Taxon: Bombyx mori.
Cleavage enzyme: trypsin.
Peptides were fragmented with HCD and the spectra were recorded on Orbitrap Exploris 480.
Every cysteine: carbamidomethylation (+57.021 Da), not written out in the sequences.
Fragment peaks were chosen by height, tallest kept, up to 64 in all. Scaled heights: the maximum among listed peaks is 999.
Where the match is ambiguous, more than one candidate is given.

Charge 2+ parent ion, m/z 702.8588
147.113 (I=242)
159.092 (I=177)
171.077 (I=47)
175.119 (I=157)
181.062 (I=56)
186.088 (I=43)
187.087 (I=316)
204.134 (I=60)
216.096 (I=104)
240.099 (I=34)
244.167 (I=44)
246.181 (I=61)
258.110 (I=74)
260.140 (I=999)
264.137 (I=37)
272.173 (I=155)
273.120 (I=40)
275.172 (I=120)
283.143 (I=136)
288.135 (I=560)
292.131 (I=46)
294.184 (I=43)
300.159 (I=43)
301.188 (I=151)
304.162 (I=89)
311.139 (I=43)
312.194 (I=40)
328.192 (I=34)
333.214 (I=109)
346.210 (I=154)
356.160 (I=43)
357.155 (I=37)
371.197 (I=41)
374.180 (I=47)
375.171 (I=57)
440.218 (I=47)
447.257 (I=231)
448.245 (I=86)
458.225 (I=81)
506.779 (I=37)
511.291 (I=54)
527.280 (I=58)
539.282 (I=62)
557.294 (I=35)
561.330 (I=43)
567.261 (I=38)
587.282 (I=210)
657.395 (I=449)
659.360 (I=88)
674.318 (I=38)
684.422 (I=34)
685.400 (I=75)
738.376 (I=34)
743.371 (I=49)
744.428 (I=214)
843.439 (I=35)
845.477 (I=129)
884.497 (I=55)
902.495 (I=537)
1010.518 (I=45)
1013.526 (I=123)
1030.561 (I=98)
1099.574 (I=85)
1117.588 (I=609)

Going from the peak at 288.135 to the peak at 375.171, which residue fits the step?
That is a gap of 87.036, so it matches serine (S) (residue mass 87.032).

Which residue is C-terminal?
Lysine, written K.

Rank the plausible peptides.
#1 TWSQGTSPLTAGAK: 0.99

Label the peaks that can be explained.
- y1, 147.113
- imm W, 159.092
- QG internal, 186.088
- SQ internal, 216.096
- a2, 260.140
- SQG internal, 273.120
- y3, 275.172
- b2, 288.135
- PLT-H2O internal, 294.184
- PLT internal, 312.194
- y4, 346.210
- b3-H2O, 357.155
- b3, 375.171
- y5, 447.257
- y11-H2O²⁺, 506.779
- PLTAGA internal, 511.291
- y7, 657.395
- y8, 744.428
- y9, 845.477
- y10, 902.495
- y11-NH3, 1013.526
- y11, 1030.561
- y12-H2O, 1099.574
- y12, 1117.588

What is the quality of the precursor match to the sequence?
Compared with the calculated m/z (702.8595), the error amounts to -1.0 ppm.